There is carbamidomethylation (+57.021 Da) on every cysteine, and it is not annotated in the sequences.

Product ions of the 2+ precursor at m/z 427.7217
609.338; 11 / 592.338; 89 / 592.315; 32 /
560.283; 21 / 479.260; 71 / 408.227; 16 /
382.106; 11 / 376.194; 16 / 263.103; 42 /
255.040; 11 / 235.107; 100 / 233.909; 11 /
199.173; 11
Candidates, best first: {"DFLANFK": "98%"}
Modified residues: none; Molecular formula: C41H59N9O11; Calculated mass: 853.4334 Da; Mass error: -5.3 ppm; Bond coverage: 3 of 6; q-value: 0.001; From protein: Glucose-6-phosphate isomerase (X801_05037, A0A1S8WXB4); Location: 6-12; Measured neutral mass: 853.429 Da; Order taken from the database: D1-F2, N5-K7
Annotation:
609.338; 11 (n/a) / 592.338; 89 (y5) / 592.315; 32 (n/a) /
560.283; 21 (n/a) / 479.260; 71 (y4) / 408.227; 16 (y3) /
382.106; 11 (n/a) / 376.194; 16 (b3) / 263.103; 42 (b2) /
255.040; 11 (n/a) / 235.107; 100 (a2) / 233.909; 11 (n/a) /
199.173; 11 (n/a)

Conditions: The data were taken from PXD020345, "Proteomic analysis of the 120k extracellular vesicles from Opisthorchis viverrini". Biological source: Opisthorchis viverrini. The sample: material: 120k extracellular vesicles from adult worm excretory/secretory products; medium: RPMI 1640 with 1% glucose; extract: intravesicular cargo proteins (sonication release); fraction: gel slice 3. Proteins were cut into peptides with trypsin. Instrument of acquisition: TripleTOF 6600.